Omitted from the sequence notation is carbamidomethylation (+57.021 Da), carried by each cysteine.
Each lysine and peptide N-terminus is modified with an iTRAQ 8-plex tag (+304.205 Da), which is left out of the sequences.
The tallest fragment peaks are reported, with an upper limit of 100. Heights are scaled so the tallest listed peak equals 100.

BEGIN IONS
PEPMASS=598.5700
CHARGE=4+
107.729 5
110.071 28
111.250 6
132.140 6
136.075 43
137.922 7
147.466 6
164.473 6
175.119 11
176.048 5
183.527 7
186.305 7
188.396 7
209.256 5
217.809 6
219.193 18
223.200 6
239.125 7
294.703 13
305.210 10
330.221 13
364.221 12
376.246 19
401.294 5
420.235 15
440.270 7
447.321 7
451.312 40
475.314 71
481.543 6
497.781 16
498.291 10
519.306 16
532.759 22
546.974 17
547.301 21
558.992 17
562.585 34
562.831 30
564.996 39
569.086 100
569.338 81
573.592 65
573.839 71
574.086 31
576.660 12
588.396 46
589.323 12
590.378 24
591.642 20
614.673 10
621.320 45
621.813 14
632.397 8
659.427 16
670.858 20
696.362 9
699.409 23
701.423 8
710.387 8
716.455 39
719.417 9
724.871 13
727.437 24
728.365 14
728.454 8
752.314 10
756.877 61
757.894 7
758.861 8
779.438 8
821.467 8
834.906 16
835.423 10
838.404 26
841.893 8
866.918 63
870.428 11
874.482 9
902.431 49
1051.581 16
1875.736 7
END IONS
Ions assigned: 175.119 [y1+ +R]; 752.314 [y7+]; 621.320 [y9++ +GK]; 670.858 [y10++ +V]; 728.365 [y11++ +D]; 756.877 [y12++ +G]; 838.404 [y13++ +Y]; 866.918 [y14++ +G]; 902.431 [y15++ +A]; 376.246 [b1+ +A]; 475.314 [b2+ +V]; 588.396 [b3+ +I]; 659.427 [b4+ +A]; 716.455 [b5+ +G]; 1051.581 [b8+ +YGD]; 589.323 [y9-CH4SO++]; 696.362 [y11-CH4SO++]; 447.321 [a2+]; 136.075 [immonium Y]; 305.210 [tag ion]
Match: AVIAGYGDVGKGCAAAM[Oxidation]R (near certain, 99%)
Modifications: oxidation on M17 | Formula: C88[13C]14H171N29[15N]2O30S2 | Calculated mass: 2390.2660 Da | Bonds covered: 11 of 17 | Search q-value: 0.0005 | Observed mass: 2390.251 Da | Residues the ladder does not order: G10-K11, G12-M17

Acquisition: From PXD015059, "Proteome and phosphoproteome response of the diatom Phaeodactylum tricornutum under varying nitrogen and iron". Sample origin: Phaeodactylum tricornutum. The sample: material: cells. Enzyme: trypsin. Data acquired on LTQ Orbitrap Velos.